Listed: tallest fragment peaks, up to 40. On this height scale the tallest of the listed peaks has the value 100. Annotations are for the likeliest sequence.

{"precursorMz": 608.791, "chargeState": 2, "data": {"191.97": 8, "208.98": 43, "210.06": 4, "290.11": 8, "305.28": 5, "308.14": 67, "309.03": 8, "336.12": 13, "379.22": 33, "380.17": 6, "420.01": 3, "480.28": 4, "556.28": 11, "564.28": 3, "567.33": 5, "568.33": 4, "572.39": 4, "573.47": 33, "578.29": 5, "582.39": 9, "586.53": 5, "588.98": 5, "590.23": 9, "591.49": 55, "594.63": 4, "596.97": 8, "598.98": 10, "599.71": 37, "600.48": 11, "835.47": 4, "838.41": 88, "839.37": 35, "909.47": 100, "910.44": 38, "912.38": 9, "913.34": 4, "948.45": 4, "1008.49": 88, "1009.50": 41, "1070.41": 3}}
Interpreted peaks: 305.28 [y3]; 567.33 [y5]; 838.41 [y7]; 909.47 [y8]; 1008.49 [y9]; 573.47 [y10++]; 208.98 [b2]; 308.14 [b3]; 379.22 [b4]; 912.38 [b8]; 1070.41 [b10]; 564.28 [y10-H2O++]; 290.11 [b3-H2O]; 599.71 [precursor-H2O++]; 380.17 [b4 iso1]; 839.37 [y7 iso1]; 910.44 [y8 iso1]; 913.34 [b8 iso1]; 1009.50 [y9 iso1]
Rank 1: AHVAPC(pam)FDASK
How sure: 0.75
Lower-ranked matches: n/a
Measured neutral mass: 1215.567 Da

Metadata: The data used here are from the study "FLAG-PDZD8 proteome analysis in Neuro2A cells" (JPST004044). Sample origin: Mus musculus. Sample details: strain: Neuro2A; material: cells; extract: FLAG immunoprecipitate. Protein cleavage by trypsin. MS used: LTQ Orbitrap. Expect fragment mass errors of up to 0.5 m/z.